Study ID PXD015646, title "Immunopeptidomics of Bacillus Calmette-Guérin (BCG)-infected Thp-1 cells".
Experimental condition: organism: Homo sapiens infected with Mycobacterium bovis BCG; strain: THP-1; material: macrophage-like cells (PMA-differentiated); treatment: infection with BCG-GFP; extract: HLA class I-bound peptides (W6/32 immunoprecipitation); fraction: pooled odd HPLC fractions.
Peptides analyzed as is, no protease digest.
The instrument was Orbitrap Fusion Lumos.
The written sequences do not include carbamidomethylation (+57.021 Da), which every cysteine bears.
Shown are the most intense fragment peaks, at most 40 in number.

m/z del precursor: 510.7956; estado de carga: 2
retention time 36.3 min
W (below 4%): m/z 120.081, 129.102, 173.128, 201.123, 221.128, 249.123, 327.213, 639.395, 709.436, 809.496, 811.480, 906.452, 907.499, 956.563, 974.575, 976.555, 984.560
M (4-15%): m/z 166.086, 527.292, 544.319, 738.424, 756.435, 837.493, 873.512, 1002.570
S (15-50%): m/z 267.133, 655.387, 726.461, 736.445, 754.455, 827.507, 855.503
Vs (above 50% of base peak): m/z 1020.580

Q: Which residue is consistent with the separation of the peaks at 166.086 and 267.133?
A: Taking the difference yields 101.047, in agreement with threonine (T), residue mass 101.048.

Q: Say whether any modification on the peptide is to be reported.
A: The answer is no.

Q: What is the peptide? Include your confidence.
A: LGRAEKVTF
Confidence: 99%

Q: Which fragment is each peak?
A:
m/z 166.09: y1+
m/z 267.13: y2+
m/z 907.50: y8+
m/z 327.21: b3+
m/z 527.29: b5+
m/z 655.39: b6+
m/z 754.46: b7+
m/z 855.50: b8+
m/z 249.12: y2-H2O+
m/z 736.45: b7-H2O+
m/z 837.49: b8-H2O+
m/z 726.46: a7+
m/z 827.51: a8+
m/z 1020.58: precursor+
m/z 173.13: internal VT-CO
m/z 201.12: internal VT
m/z 120.08: Imm-F